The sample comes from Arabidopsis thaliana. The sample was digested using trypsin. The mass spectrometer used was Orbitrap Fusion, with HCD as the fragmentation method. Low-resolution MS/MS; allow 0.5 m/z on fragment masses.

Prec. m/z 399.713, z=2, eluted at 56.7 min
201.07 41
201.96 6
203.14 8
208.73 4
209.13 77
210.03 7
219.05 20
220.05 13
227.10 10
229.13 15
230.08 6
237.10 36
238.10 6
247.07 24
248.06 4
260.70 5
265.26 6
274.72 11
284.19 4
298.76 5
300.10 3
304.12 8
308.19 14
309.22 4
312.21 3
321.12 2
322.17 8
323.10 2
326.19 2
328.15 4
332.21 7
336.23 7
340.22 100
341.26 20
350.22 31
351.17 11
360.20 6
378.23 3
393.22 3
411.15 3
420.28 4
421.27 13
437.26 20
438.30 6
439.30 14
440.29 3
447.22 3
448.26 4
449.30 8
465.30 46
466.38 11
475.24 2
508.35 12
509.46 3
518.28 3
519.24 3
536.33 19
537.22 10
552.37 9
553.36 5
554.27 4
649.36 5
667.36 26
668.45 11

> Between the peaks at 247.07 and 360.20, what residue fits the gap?
A gap of 113.13 fits leucine or isoleucine (L/I), residue mass 113.08.

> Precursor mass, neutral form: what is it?
Result 797.411 Da; calc: (m/z − 1.00728) × 2.

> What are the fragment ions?
203.14 → y2 +AL
340.22 → y3 +H
439.30 → y4 +V
552.37 → y5 +L
247.07 → b2 +MD
360.20 → b3 +L
322.17 → y3-H2O
229.13 → b2-H2O
219.05 → a2
332.21 → a3
667.36 → y6 or b6
440.29 → y4 isotope

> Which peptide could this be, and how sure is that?
MDLVHAL - 98%

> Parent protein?
Probable carotenoid cleavage dioxygenase 4, chloroplastic (CCD4, O49675), residues 434 to 440; the same sequence is also encoded elsewhere (other genes: 5).